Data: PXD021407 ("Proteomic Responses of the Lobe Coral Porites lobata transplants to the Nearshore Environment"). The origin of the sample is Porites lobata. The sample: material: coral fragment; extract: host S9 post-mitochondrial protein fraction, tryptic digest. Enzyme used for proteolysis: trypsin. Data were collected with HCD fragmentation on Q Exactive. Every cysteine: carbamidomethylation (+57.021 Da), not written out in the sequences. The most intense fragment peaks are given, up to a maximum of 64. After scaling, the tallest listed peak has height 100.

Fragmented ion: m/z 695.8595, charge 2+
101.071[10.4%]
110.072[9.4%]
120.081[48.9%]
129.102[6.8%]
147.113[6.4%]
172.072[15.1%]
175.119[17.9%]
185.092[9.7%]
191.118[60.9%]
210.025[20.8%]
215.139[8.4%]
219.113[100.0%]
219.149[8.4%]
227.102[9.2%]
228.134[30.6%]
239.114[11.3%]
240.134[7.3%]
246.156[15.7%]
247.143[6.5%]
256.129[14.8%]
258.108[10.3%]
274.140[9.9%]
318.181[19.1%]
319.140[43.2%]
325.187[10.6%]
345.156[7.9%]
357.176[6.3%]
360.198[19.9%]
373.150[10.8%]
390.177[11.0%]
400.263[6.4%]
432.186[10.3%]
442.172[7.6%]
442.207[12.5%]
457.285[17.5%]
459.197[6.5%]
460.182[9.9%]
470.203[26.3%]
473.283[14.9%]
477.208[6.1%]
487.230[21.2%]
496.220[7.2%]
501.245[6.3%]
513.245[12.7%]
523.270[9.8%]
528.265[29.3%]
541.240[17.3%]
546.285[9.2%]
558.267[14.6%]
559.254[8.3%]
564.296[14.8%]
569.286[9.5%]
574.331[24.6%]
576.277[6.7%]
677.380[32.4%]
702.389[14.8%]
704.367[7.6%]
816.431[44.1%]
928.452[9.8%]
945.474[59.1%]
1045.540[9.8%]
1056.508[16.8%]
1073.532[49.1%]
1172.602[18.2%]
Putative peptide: AFVQENQTLNAR
Confidence: 99%
Other candidates: none close
Chemical formula: C59H95N19O20
Explained intensity: 57%
From protein: GB1/RHD3-type G domain-containing protein (PLOB_00006627, A0ABN8NA82)
Location: 1431-1442
Measured neutral mass: 1389.704 Da
Residues whose order the peaks leave open: A1-F2
Interpreted peaks: y1 +R = 175.119, y2 +A = 246.156, y3 +N = 360.198, y4 +L = 473.283, y5 +T = 574.331, y6 +Q = 702.389, y7 +N = 816.431, y8 +E = 945.474, y9 +Q = 1073.532, y10 +V = 1172.602, b2 +AF = 219.113, b3 +V = 318.181, y8-NH3 = 928.452, y9-NH3 = 1056.508, y9-H2O^2+ = 528.265, a2 = 191.118, internal TL = 215.139, internal FV-CO = 219.149, internal VQ = 228.134, internal FV = 247.143, internal QE = 258.108, internal VQE = 357.176, Imm-Q = 101.071, Imm-F = 120.081